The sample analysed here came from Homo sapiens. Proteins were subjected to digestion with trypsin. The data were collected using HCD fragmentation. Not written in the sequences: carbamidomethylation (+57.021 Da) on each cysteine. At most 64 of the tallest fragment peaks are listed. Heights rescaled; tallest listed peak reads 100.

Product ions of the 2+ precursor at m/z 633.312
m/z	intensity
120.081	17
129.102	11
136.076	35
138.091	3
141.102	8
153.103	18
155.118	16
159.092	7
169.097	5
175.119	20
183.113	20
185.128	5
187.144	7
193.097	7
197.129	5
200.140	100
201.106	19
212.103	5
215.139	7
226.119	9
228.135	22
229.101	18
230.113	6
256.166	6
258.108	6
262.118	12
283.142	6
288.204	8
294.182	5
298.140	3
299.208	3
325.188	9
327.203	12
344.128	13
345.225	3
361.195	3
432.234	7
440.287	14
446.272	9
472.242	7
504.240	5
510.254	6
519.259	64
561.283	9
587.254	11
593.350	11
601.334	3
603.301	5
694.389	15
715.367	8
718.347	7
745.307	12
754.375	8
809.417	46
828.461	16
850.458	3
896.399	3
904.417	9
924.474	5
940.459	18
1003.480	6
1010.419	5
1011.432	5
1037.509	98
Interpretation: N[+0.9840]LPMDTFTVAR
Confidence: 55%
Other possibilities: NLPMDTFTVAR via the M+1 peak [45%]
Protein: Thioredoxin domain-containing protein 11 (TXNDC11, Q6PKC3)
Marked peaks, taking the likeliest candidate: 120.08 is imm F, 175.12 is y1, 344.13 is int(PMD), 345.23 is y3, 446.27 is y4, 510.25 is y9-H2O^2+, 519.26 is y9^2+, 694.39 is y6, 809.42 is y7, 940.46 is y8, 1037.51 is y9